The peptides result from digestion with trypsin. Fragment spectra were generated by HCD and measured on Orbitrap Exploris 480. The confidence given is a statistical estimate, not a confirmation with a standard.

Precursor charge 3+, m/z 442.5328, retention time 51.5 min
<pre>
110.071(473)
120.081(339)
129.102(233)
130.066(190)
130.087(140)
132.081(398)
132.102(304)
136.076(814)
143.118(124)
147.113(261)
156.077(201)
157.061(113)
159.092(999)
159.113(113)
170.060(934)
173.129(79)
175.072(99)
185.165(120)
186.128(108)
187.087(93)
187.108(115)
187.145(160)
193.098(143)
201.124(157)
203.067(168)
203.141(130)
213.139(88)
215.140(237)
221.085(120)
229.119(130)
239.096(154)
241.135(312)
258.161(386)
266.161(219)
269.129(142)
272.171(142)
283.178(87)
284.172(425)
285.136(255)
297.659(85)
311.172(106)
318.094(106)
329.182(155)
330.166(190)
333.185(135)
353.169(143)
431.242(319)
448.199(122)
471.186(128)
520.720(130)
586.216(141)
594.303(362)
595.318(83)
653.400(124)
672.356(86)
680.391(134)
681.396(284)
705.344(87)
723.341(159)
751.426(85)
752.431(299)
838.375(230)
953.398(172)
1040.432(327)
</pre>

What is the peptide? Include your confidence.
WVSDDEYFHK - firm, 99%

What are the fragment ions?
147.11  y1
284.17  y2
431.24  y3
594.30  y4
297.66  y4(2+)
723.34  y5
838.38  y6
953.40  y7
1040.43  y8
520.72  y8(2+)
129.10  y1-H2O
130.09  y1-NH3
266.16  y2-H2O
705.34  y5-H2O
353.17  y5-H2O(2+)
258.16  a2
159.11  VS-CO internal
175.07  SD-CO internal
187.11  VS internal
203.07  SD internal
285.14  FH internal
318.09  SDD internal
448.20  YFH internal
110.07  imm H
120.08  imm F
136.08  imm Y
159.09  imm W

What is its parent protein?
Acta1 protein (dpp4, B5DDZ4), residues 58 to 67.

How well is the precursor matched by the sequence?
The theoretical m/z is 442.5314, which gives an error of +3.1 ppm.

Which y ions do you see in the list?
y1, y2, y3, y4, y5, y6, y7 and y8.

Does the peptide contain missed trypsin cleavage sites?
None were missed.